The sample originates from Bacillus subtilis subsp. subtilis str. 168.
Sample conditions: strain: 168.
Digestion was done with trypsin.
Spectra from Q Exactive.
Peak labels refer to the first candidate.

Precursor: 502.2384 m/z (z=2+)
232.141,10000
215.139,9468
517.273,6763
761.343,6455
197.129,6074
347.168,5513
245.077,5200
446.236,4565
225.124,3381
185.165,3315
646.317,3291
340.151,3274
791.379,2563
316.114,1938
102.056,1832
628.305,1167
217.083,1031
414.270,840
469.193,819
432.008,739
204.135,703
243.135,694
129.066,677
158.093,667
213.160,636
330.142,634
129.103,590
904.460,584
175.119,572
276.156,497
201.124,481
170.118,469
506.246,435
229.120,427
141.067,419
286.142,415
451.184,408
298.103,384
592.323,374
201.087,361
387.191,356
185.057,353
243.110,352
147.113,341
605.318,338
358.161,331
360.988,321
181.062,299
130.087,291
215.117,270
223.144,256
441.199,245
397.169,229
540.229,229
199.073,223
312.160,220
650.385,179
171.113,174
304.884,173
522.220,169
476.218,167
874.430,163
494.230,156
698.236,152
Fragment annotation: y1 +R (175.119) | y2 +G (232.141) | y3 +D (347.168) | y4 +V (446.236) | y5 +A (517.273) | y6 +E (646.317) | y7 +D (761.343) | y8 +L (874.430) | b2 +EL (243.135) | b3 +D (358.161) | y1-NH3 (158.093) | y2-NH3 (215.117) | y3-NH3 (330.142) | y6-H2O (628.305) | b2-H2O (225.124) | b3-H2O (340.151) | b4-H2O (469.193) | b5-H2O (540.229) | a1 (102.056) | a2 (215.139) | AV internal (171.113) | EA internal (201.087) | LD-CO internal (201.124) | DE-CO internal (217.083) | LD internal (229.120) | DE internal (245.077) | AVD internal (286.142) | DEA-H2O internal (298.103) | DEA internal (316.114)
Peptide matches: {"ELDEAVDGR": "99%"}
Mods: none; Molecular formula: C40H66N12O18; Intensity explained: 74%; Bond coverage: 8 of 8; Protein: Glutamyl-tRNA(Gln) amidotransferase subunit A (gatA, O06491); Neutral mass: 1002.462 Da; Order taken from the database: none